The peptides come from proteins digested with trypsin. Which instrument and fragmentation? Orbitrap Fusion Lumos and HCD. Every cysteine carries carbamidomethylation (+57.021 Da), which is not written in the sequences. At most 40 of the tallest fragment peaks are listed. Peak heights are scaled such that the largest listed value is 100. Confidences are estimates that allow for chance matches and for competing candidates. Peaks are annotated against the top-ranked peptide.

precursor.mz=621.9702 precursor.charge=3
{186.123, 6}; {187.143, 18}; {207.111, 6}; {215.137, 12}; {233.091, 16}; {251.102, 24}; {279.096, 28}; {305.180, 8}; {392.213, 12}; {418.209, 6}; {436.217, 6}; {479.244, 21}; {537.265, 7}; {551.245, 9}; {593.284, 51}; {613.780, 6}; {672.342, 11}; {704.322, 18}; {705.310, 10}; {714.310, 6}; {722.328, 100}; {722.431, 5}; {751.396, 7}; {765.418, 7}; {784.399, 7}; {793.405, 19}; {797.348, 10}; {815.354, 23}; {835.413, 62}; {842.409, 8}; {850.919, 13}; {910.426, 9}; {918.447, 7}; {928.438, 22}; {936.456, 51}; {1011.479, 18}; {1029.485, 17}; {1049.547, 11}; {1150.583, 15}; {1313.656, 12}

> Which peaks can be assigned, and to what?
186.123 [int. GK], 187.143 [int. TL-CO], 215.137 [int. TL], 251.102 [a2], 279.096 [b2], 305.180 [y3], 392.213 [y4], 418.209 [y8++], 436.217 [int. SGKY], 479.244 [y5], 551.245 [b5], 593.284 [y6], 704.322 [y7-H2O], 705.310 [y7-NH3], 714.310 [b6], 722.328 [y7], 784.399 [y15-H2O++], 793.405 [y15++], 797.348 [b7-H2O], 815.354 [b7], 835.413 [y8], 842.409 [y16-NH3++], 850.919 [y16++], 910.426 [b8-H2O], 918.447 [y9-H2O], 928.438 [b8], 936.456 [y9], 1011.479 [b9-H2O], 1029.485 [b9], 1049.547 [y10], 1150.583 [y11], 1313.656 [y12]

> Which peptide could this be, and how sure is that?
YDSGKYTLTLENSSGTK (confidence 99%)

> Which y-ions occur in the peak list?
y3, y4, y5, y6, y7, y8, y9, y10, y11, y12, y15 and y16.